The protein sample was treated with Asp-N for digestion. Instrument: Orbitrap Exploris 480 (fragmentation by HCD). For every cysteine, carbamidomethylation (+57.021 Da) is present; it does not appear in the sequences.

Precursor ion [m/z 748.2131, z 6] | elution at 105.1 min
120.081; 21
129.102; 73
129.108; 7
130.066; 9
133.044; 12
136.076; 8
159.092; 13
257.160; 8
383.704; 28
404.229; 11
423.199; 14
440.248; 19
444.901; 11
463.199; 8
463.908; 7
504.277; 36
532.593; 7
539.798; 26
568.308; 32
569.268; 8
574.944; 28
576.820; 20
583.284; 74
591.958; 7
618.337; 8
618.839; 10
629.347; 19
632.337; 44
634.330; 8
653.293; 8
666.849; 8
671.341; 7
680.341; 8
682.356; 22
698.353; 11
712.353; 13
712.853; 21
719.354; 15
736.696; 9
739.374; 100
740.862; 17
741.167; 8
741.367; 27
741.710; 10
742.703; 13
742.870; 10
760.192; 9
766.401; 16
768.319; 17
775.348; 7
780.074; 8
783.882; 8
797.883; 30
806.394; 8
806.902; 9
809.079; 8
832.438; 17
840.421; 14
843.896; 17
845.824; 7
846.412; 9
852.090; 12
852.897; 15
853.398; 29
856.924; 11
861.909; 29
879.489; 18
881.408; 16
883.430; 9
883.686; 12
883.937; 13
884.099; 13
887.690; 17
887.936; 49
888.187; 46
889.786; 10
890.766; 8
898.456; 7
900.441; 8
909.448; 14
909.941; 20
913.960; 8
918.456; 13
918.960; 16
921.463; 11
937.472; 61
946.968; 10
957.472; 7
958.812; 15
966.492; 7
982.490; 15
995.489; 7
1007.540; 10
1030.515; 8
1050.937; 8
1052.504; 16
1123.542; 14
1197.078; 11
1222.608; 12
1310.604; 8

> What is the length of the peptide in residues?
Its length is 40 residues.

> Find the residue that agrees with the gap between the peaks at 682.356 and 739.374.
Subtraction gives 57.018, which matches the residue mass of glycine (G) (57.021).

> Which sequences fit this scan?
1. MREIVHLQAGQCGNQIGAKFWEIISEEHGIDPTGVYRGTS (confidence 0.90)

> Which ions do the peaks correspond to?
120.081 = imm F, 133.044 = imm C(cam), 136.076 = imm Y, 159.092 = imm W, 257.160 = internal-GAK, 383.704 = b6^2, 404.229 = internal-GAKF, 423.199 = internal-HGID, 440.248 = b7^2, 463.199 = internal-FWE, 504.277 = b8^2, 539.798 = b9^2, 568.308 = b10^2, 574.944 = b15^3, 583.284 = y5, 629.347 = b5, 632.337 = b11^2, 671.341 = y13-H2O^2, 680.341 = y13^2, 682.356 = y6, 712.353 = b12^2, 712.853 = b12^2+i, 739.374 = y7, 740.862 = b13^2, 741.367 = b13^2+i, 766.401 = b6, 797.883 = b14^2, 809.079 = b21^3, 840.421 = y8, 843.896 = y16-H2O^2, 852.090 = b22^3, 852.897 = y16^2, 853.398 = b15-NH3^2, 861.909 = b15^2, 879.489 = b7, 889.786 = b23^3, 900.441 = y17-H2O^2, 909.448 = y17^2, 909.941 = b16-NH3^2, 918.456 = b16^2, 918.960 = b16^2+i, 921.463 = y25^3, 937.472 = y9, 946.968 = b17^2, 957.472 = y18-NH3^2, 982.490 = b18^2, 1007.540 = b8, 1030.515 = y19^2, 1052.504 = y10, 1123.542 = y20^2, 1197.078 = y21^2, 1222.608 = y12

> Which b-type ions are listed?
b5, b6, b7, b8, b9, b10, b11, b12, b13, b14, b15, b16, b17, b18, b21, b22 and b23.